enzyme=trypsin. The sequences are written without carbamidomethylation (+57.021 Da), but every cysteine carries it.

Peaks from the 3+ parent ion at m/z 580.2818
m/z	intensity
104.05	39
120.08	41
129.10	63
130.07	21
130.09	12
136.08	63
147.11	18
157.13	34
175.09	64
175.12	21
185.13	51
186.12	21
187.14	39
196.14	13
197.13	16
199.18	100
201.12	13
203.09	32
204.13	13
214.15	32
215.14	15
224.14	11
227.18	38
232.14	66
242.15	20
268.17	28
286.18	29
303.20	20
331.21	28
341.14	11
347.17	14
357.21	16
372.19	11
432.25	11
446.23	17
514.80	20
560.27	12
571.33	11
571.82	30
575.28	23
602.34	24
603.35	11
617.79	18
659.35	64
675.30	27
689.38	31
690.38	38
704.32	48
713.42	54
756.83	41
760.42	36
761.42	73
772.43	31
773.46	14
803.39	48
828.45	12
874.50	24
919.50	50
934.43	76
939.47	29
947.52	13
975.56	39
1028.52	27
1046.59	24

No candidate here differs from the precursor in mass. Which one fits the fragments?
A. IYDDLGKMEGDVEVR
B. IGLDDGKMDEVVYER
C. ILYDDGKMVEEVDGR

ILYDDGKMVEEVDGR, listed as C.

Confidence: 99%
Marked peaks:
M immonium 104.05
Y immonium 136.08
y1 175.12
a2 199.18
b2 227.18
y2 232.14
y3 347.17
y4 446.23
y10 2+ 560.27
y5 575.28
y11 2+ 617.79
y12 2+ 675.30
y6 704.32
y13 2+ 756.83
y7 803.39
y8 934.43
Likely interfering peptide: IATLASGLEVGK [z=2] - y1 147.11, b2 185.13, y2 204.13, b3 286.18, y3 303.20, y4 432.25, y7 689.38